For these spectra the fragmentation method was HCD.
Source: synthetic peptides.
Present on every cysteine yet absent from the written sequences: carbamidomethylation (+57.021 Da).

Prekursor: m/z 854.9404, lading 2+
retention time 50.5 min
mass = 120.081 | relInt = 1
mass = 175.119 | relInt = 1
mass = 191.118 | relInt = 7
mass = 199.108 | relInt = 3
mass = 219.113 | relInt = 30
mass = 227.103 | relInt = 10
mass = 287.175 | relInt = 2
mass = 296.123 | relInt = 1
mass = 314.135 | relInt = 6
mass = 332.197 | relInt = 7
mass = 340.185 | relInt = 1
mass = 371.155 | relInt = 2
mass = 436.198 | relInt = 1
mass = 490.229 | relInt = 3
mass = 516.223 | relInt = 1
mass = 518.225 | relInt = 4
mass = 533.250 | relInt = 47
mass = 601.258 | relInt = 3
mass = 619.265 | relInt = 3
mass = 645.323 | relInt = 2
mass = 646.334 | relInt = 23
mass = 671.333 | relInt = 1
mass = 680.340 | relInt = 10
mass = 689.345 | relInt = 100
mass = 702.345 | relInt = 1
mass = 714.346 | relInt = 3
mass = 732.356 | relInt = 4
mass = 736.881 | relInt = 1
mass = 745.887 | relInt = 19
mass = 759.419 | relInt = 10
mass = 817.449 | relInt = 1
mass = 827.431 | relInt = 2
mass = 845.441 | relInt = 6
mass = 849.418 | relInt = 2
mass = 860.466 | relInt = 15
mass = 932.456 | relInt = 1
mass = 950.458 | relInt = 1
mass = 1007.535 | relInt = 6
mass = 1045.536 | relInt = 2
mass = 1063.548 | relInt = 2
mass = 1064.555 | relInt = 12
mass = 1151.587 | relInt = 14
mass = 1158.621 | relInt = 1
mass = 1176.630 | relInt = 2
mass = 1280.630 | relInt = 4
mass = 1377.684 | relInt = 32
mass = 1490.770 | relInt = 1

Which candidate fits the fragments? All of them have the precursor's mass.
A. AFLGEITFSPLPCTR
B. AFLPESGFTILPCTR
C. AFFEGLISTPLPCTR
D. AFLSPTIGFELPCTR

B = AFLPESGFTILPCTR. Matched b and y ions by option: 12 for A, 22 for B, 9 for C and 13 for D.

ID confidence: almost certain
Identified fragments: 120.081 imm F | 175.119 y1 | 191.118 a2 | 199.108 internal PE-CO | 219.113 b2 | 227.103 internal PE | 296.123 internal PES-H2O | 314.135 internal PES | 332.197 b3 | 340.185 internal LPE | 371.155 internal PESG | 436.198 y3 | 516.223 y4-NH3 | 518.225 internal PESGF | 533.250 y4 | 645.323 b6 | 646.334 y5 | 680.340 y12-H2O++ | 689.345 y12++ | 702.345 b7 | 736.881 y13-H2O++ | 745.887 y13++ | 759.419 y6 | 849.418 b8 | 860.466 y7 | 932.456 b9-H2O | 950.458 b9 | 1007.535 y8 | 1045.536 b10-H2O | 1063.548 b10 | 1064.555 y9 | 1151.587 y10 | 1158.621 b11-H2O | 1176.630 b11 | 1280.630 y11 | 1377.684 y12 | 1490.770 y13